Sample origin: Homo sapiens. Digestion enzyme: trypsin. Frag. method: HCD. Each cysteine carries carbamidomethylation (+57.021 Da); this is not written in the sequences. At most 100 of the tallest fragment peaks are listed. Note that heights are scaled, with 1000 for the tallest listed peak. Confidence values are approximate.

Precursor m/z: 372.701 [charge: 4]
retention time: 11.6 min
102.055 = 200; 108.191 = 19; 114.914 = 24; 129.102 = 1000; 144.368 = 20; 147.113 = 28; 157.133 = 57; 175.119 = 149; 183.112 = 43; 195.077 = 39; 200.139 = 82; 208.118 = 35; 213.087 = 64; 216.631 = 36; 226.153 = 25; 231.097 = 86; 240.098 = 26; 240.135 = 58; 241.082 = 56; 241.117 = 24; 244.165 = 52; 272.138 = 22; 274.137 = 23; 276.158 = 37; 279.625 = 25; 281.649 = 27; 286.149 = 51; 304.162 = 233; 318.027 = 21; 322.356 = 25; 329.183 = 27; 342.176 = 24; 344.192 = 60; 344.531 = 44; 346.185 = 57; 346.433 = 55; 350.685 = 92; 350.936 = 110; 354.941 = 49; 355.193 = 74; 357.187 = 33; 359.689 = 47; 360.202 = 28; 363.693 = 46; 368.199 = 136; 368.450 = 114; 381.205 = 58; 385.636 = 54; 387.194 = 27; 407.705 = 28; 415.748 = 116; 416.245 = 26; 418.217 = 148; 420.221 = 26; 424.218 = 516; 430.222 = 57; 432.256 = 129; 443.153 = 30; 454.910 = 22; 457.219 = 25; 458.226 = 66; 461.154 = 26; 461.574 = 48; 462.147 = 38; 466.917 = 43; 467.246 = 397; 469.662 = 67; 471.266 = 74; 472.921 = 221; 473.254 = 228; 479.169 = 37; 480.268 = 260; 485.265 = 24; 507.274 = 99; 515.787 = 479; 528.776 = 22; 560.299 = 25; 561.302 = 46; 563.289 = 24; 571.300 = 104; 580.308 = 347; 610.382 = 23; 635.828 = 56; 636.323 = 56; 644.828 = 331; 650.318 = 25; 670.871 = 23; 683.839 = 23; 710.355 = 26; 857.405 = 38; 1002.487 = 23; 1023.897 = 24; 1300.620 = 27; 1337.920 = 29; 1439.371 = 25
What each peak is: 102.055 Imm-E, 175.119 y1, 183.112 b2-NH3, 200.139 b2, 208.118 y3-NH3++, 216.631 y3++, 272.138 b7+++, 286.149 y2-H2O, 304.162 y2, 329.183 b3, 344.192 y8+++, 354.941 y11++++, 355.193 y11++++ isotope, 357.187 int(AER), 368.199 prec-H2O++++, 368.450 prec-NH3++++, 407.705 b7++, 415.748 y6++, 430.222 y10+++, 432.256 y3, 458.226 b4, 471.266 y7-H2O++, 472.921 y11+++, 473.254 y11+++ isotope, 480.268 y7++, 507.274 y8-NH3++, 515.787 y8++, 528.776 b9++, 561.302 y4, 571.300 y9-H2O++, 580.308 y9++, 635.828 y10-H2O++, 636.323 y10-NH3++, 644.828 y10++
Putative peptide: AKEEAERLEKER
Probability correct: 99%
Formula: C61H106N20O23 | Matched intensity: 49% | From protein: Radixin (RDX, P35241) | Residues: 382-393 | Taxon: Homo sapiens | Residues the ladder does not order: none